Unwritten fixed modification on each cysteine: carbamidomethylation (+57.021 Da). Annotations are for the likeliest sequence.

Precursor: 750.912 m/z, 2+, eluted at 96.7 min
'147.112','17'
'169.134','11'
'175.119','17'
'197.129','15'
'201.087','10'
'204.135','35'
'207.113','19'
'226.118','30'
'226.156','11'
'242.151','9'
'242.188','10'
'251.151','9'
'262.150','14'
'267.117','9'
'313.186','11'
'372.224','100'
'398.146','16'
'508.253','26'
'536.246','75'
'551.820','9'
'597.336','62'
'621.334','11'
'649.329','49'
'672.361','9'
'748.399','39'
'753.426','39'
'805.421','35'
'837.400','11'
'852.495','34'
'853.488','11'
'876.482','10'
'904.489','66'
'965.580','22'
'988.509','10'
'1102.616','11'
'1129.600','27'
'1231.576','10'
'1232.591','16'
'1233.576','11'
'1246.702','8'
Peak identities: 147.112: y1 | 204.135: y2 | 372.224: y4 | 597.336: y6 | 753.426: y8 | 852.495: y9 | 965.580: y10 | 551.820: y11(2+) | 536.246: b5 | 649.329: b6 | 748.399: b7 | 805.421: b8 | 904.489: b9 | 1129.600: b11 | 508.253: a5 | 621.334: a6 | 169.134: internal-VP-CO | 197.129: internal-VP | 226.118: internal-PQ | 251.151: internal-LH
Likeliest peptide: [Gln->pyro-Glu]-QSSLHLVGVPQPAGK 0.99
Monoisotopic mass: 1499.8096 Da
Matched intensity: 75%
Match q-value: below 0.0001
From protein: Cytochrome P450, family 39, subfamily a, polypeptide 1 (Cyp39a1, D4AE09)
Species: Rattus norvegicus
Neutral mass: 1499.809 Da
Residues the ladder does not order: Q1-L4, P10-Q11, P12-A13

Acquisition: The sample analysed here came from Rattus norvegicus. The study asks how long-term dietary disulfiram changes the liver proteome in relation to its anti-obesity effects. Male Sprague-Dawley rats were fed standard diet alone or supplemented with a low or high dose of disulfiram for 12 weeks (8 per group). Livers were analysed by label-free proteomics. Sample details: strain: Sprague-Dawley; material: liver; treatment: none (standard diet alone); dose: 0 mg/kg body weight; medium: standard diet; time: 12 weeks. Cleaved with trypsin. Instrument and fragmentation method: Q Exactive, HCD.